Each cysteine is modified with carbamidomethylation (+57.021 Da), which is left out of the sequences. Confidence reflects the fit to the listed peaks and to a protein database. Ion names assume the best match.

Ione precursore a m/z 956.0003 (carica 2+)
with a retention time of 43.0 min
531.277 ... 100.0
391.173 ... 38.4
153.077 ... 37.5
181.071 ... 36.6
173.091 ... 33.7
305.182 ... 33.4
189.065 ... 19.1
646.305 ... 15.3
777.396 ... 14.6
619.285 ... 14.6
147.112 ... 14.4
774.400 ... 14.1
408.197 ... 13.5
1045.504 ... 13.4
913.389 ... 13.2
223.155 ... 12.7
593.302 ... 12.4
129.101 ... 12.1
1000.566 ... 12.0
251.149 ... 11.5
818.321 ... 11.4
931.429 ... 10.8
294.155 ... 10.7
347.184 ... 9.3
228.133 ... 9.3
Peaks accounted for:
| m/z | ion |
|---|---|
| 147.11 | y(1) +K |
| 305.18 | y(3) +TG |
| 531.28 | y(5) +PE |
| 646.31 | y(6) +D |
| 774.40 | y(7) +K |
| 1000.57 | y(9) +LI |
| 181.07 | b(1) +[+43.0058]-H |
| 294.16 | b(2) +L |
| 408.20 | b(3) +N |
| 129.10 | y(1)-H2O |
| 391.17 | b(3)-NH3 |
| 619.29 | b(5)-NH3 |
| 153.08 | a(1) |
| 228.13 | internal LN |
Interpretation: [+43.0058]-HLNLDFQLIKDPETGK
Probability: 0.90
Alternatives: none close
PTMs: carbamylation on the N-terminus
Molecular formula: C85H135N23O27
Monoisotopic mass: 1909.9898 Da
Mass error: -2.0 ppm
Cleavages seen: 9 of 15
Stretches of unproven order: L4-Q7, P12-E13, T14-G15

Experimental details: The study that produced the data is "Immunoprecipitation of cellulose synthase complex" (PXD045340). Species: Arabidopsis thaliana. Sample conditions: material: seedlings; genotype: expressing LTi6b-GFP; treatment: control bait LTi6b-GFP; time: 10 days old; extract: GFP-Trap immunoprecipitation, on-bead trypsin digest. Proteins were cut into peptides with trypsin. MS instrument: Q Exactive | fragmentation: HCD.